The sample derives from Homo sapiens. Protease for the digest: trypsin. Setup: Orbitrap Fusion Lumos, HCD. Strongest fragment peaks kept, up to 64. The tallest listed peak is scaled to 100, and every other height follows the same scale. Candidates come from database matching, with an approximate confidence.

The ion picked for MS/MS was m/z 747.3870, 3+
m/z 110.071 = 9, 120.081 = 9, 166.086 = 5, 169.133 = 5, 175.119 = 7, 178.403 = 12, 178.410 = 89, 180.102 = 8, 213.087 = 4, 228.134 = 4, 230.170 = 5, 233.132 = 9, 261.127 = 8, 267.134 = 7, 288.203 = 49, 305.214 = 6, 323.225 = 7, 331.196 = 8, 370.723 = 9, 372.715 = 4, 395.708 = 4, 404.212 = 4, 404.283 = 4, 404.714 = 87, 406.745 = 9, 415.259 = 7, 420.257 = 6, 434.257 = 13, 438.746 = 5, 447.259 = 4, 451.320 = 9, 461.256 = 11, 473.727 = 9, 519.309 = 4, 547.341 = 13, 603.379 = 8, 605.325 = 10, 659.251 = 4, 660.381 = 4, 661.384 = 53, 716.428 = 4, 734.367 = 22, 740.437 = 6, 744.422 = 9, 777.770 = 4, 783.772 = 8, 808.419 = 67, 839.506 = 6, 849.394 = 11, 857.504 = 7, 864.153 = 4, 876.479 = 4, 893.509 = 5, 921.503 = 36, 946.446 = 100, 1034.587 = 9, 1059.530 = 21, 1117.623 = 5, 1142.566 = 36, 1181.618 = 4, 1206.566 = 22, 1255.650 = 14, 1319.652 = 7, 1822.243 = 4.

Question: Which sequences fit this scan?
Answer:
  (tmtpro)-ELNM(ox)IIM(ox)LPDETTDLR, near certain

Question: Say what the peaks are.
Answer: y1 = 175.119; PD internal = 213.087; LN internal = 228.134; M(ox)I-CO internal = 233.132; M(ox)I internal = 261.127; y2 = 288.203; cleaved tag = 305.214; b1 = 434.257; y8++ = 473.727; b2 = 547.341; y5 = 605.325; PDETTD internal = 659.251; b3 = 661.384; y6 = 734.367; b4-CH4SO = 744.422; b4 = 808.419; y7 = 849.394; b5-CH4SO = 857.504; a5 = 893.509; b5 = 921.503; y8 = 946.446; b6 = 1034.587; y9 = 1059.530; b7-CH4SO = 1117.623; y10-CH4SO = 1142.566; b7 = 1181.618; y10 = 1206.566; y11-CH4SO = 1255.650; y11 = 1319.652

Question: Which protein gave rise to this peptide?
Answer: Serpin B6 (SERPINB6, P35237), residues 227 to 242.

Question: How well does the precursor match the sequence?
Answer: Computed m/z 747.3873, giving -0.4 ppm error.

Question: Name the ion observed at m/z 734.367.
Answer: The ion y6 gives the peak at m/z 734.367; it corresponds to the last 6 residues (ETTDLR), charge 1+.